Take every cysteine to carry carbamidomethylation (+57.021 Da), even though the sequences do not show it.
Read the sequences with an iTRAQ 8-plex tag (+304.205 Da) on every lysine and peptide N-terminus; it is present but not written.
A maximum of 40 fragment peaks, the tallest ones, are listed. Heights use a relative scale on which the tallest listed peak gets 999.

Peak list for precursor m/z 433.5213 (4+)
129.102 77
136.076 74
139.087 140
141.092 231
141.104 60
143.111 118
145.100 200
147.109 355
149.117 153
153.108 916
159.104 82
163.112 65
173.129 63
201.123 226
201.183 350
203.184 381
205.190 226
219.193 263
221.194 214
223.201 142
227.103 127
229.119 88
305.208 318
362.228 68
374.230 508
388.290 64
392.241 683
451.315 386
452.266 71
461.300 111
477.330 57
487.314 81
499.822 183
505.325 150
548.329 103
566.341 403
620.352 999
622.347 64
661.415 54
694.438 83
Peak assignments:
m/z 451.315: y1 +K
m/z 566.341: y2 +D
m/z 499.822: y3^2 +K
m/z 392.241: b1 +S
m/z 505.325: b2 +I
m/z 620.352: b3 +D
m/z 548.329: y2-18
m/z 661.415: y6-18^2
m/z 487.314: b2-18
m/z 477.330: a2
m/z 305.208: intact tag
Peptide call: SIDLKDK
P(correct): 90%
Other candidates: SLDLKDK 10%
Mass alone cannot separate the I and L versions.
Mods: only the fixed ones
Theoretical neutral mass: 1730.0706 Da
Precursor error: -8.4 ppm
Bonds covered: 6 of 6
Neutral mass: 1730.056 Da
Residues the ladder does not order: none

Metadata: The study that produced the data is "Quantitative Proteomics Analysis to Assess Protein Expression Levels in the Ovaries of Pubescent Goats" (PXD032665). The sample under study is from Capra hircus. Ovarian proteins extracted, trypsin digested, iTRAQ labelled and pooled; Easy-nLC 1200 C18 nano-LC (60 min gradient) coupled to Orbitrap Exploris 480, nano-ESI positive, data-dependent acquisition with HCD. Conditions of this sample: strain: Anhui white goat; material: ovary; itraq mix: prepubertal and pubertal ovaries. Cleavage enzyme: trypsin.